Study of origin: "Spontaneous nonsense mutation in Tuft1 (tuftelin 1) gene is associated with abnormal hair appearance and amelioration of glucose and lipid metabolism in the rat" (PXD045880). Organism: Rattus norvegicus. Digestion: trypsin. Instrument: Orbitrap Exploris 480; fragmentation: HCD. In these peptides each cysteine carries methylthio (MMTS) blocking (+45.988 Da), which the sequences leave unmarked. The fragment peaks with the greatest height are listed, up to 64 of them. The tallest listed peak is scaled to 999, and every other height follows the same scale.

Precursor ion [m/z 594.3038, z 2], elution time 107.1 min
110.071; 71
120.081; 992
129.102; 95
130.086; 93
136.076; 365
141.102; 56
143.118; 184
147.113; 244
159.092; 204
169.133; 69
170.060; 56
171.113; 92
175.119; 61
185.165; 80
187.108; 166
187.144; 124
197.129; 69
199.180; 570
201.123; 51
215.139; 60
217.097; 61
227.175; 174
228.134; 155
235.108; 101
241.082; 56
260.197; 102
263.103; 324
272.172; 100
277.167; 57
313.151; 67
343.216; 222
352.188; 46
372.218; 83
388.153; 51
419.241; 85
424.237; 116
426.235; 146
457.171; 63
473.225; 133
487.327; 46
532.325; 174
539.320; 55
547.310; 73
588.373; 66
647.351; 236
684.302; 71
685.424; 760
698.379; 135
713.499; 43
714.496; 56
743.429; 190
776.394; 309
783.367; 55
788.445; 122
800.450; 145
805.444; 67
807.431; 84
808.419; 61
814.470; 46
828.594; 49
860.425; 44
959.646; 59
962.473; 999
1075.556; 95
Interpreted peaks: 147.113 (y1 +K), 260.197 (y2 +I), 487.327 (y4 +NL), 588.373 (y5 +T), 685.424 (y6 +P), 343.216 (y6^2), 800.450 (y7 +D), 241.082 (b2 +[Gln->pyro-Glu]-QE), 388.153 (b3 +F), 129.102 (y1-18), 130.086 (y1-17), 313.151 (internal PTN), 426.235 (internal PTNL), 539.320 (internal PTNLI), 120.081 (immonium F)
Top hit: [Gln->pyro-Glu]-QEFDPTNLIK, high, 99%
Mods: cyclisation to pyroglutamate on the N-terminus
Chemical formula: C54H82N12O18
Theoretical neutral mass: 1186.5870 Da
Precursor error: +5.1 ppm
Bond coverage: 7 of 9
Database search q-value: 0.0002
Observed mass: 1186.593 Da
Order taken from the database: Q1-E2, N7-L8
Further peaks fit a co-eluting peptide: IIWEDIFPR [z=2] - 175.119 (y1), 227.175 (b2), 272.172 (y2), 419.241 (y3), 532.325 (y4), 647.351 (y5), 776.394 (y6), 962.473 (y7), 1075.556 (y8)